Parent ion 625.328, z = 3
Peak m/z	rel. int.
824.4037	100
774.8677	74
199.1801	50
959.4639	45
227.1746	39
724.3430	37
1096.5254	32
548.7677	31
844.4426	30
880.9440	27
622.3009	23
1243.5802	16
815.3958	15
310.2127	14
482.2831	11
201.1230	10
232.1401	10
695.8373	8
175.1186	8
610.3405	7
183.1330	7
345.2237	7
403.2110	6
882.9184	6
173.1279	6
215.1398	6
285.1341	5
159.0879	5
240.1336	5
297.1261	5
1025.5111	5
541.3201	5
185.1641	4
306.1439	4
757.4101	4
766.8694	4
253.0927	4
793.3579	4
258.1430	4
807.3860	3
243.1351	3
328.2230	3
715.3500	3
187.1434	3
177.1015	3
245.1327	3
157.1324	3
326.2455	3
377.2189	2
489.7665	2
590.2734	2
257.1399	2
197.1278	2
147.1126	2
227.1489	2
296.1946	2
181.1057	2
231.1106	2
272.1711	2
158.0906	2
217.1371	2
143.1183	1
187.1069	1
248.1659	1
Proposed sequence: ILVTGFFHDSFQHLGR (99%)
Calculated monoisotopic mass: 1872.9635 Da
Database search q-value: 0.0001
Measured neutral mass: 1872.962 Da
Stretches of unproven order: none
Peaks accounted for:
y1: 175.1186
y2: 232.1401
y3: 345.2237
y4: 482.2831
y5: 610.3405
y6: 757.4101
y7: 844.4426
y8: 959.4639
y9: 1096.5254
y9²⁺: 548.7677
y10²⁺: 622.3009
y11²⁺: 695.8373
y12²⁺: 724.3430
y13²⁺: 774.8677
y14²⁺: 824.4037
y15²⁺: 880.9440
b2: 227.1746
b3: 326.2455
y1-NH3: 158.0906
y14-H2O²⁺: 815.3958
a2: 199.1801
int(VT-CO): 173.1279
int(VT): 201.1230
int(VTG-H2O): 240.1336
int(HD): 253.0927
int(FH-CO): 257.1399
int(VTG): 258.1430
int(FH): 285.1341
int(TGF): 306.1439

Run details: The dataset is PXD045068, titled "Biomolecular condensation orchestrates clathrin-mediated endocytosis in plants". The sample was prepared from Arabidopsis thaliana. The study asks how the disordered TPLATE complex subunits AtEH1 and AtEH2 drive biomolecular condensation during clathrin-mediated endocytosis in plants. Proximity labelling with AtEH1 fused to TurboID in Arabidopsis cell suspension cultures identified proximal proteins, compared against a large set of TurboID experiments with unrelated baits. Sample details: strain: PSB-D; material: cell suspension culture. The peptides result from digestion with trypsin. The measurements were made on Q Exactive.